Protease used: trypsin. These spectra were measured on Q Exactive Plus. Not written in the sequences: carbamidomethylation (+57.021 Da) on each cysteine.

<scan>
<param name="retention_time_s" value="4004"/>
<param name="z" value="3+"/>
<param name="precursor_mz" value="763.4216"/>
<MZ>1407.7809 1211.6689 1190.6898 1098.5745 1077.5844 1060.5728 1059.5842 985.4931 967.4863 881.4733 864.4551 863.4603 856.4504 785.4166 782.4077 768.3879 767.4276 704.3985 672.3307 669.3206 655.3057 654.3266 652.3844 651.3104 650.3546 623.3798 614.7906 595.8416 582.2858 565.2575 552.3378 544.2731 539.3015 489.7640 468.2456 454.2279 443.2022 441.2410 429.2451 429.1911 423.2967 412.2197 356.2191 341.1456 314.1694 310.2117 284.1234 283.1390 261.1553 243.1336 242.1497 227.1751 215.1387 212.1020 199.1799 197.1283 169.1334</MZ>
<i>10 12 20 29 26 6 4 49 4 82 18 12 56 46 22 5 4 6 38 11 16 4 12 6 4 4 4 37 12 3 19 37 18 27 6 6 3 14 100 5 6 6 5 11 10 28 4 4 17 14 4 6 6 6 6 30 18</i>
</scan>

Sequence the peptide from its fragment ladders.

The precursor sits at m/z 763.4216 with charge 3+, so the neutral mass is 2287.243 Da.

The y series goes from the C-terminus, and its starting value is water plus a proton (19.018):
y2 261.1553: +242.1375 = a gap, perhaps E + L/I, or K + N
y4 429.2451: +168.0898 = a gap, perhaps A + P
y5 544.2731: +115.0280 = D
y6 672.3307: +128.0576 = Q
y7 785.4166: +113.0859 = L/I
y8 856.4504: +71.0338 = A
y9 985.4931: +129.0427 = E
y10 1098.5745: +113.0814 = L/I
y11 1211.6689: +113.0944 = L/I
y13 1407.7809: +196.1120 = a gap, perhaps P + V
Mass difference, last y ion to MH+: 880.47 = a gap (residues unknown)

The b ions, taken from the N-terminus, build up from a proton (1.007):
b2 212.1020: +211.0947 = a gap, perhaps N + P
b3 341.1456: +129.0436 = E
b4 454.2279: +113.0823 = L/I
b5 582.2858: +128.0579 = Q
b6 669.3206: +87.0348 = S
b7 782.4077: +113.0871 = L/I
b8 881.4733: +99.0656 = V
b10 1077.5844: +196.1111 = a gap, perhaps P + V

So far the sequence reads [211.0947 Da]ELQSLV[196.1111 Da]LLEALQD[168.0898 Da][242.1375 Da], with masses in place of the unread parts. L stands for leucine or isoleucine, which have the same mass.

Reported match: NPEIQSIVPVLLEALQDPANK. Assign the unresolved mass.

211.0947 Da is NP, whose residues add up to 211.096.
196.1111 Da is PV, whose residues add up to 196.121.
168.0898 Da is PA, whose residues add up to 168.090.
242.1375 Da is NK, whose residues add up to 242.138.
The peptide's calculated mass is 2287.242 Da.

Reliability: near certain
Identified fragments: 169.13 int. VP-CO, 197.13 int. VP, 199.18 int. LL-CO, 212.10 b2, 215.14 int. EI-CO, 227.18 int. LL, 242.15 int. IQ, 243.13 int. EI, 261.16 y2, 283.14 int. PAN, 284.12 int. DPA, 310.21 int. IVP, 314.17 int. LEA, 341.15 b3, 356.22 int. LLE, 412.22 y4-NH3, 423.30 int. PVLL, 429.25 y4, 454.23 b4, 468.25 int. PEIQ, 544.27 y5, 552.34 int. PVLLE, 565.26 b5-NH3, 582.29 b5, 623.38 int. PVLLEA, 651.31 b6-H2O, 654.33 y6-H2O, 655.31 y6-NH3, 669.32 b6, 672.33 y6, 704.40 y13++, 768.39 y7-NH3, 782.41 b7, 785.42 y7, 856.45 y8, 863.46 b8-H2O, 864.46 b8-NH3, 881.47 b8, 967.49 y9-H2O, 985.49 y9, 1059.58 b10-H2O, 1060.57 b10-NH3, 1077.58 b10, 1098.57 y10, 1190.69 b11, 1211.67 y11, 1407.78 y13